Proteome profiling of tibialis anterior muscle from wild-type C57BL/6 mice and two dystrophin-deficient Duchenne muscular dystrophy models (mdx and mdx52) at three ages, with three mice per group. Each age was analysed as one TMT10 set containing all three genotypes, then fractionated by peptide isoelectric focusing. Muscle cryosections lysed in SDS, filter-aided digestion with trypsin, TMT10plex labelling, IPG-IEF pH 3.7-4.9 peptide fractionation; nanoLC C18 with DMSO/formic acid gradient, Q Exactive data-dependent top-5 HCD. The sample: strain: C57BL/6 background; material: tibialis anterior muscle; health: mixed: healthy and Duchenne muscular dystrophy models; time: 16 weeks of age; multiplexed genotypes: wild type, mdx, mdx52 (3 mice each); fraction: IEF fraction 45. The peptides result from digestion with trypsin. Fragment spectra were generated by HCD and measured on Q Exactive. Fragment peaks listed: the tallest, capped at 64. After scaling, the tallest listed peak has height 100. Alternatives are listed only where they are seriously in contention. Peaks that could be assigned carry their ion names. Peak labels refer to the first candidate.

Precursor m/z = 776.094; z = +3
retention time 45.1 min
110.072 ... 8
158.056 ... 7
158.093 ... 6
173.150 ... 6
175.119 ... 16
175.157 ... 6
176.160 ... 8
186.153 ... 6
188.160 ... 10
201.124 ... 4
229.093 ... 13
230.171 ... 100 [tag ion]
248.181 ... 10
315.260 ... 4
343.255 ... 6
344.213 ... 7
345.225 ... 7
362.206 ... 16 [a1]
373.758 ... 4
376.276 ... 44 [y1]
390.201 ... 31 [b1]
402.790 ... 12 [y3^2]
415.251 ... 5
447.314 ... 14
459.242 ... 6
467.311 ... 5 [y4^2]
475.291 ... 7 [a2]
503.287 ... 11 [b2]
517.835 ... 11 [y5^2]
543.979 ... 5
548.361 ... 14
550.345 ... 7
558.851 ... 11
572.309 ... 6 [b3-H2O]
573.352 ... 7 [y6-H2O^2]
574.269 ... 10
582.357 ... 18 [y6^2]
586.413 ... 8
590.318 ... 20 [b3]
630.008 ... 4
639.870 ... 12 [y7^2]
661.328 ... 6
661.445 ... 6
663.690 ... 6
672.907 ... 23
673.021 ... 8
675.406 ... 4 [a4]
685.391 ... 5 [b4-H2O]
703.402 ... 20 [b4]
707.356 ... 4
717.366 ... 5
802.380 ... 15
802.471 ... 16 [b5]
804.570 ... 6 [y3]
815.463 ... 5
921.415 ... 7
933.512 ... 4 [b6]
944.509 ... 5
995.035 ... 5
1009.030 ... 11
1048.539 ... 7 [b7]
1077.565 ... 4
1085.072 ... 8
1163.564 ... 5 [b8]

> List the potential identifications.
[+229.1629]-C[+57.0215]LSLVMDDETEAK[+229.1629]K[+229.1629] (0.98)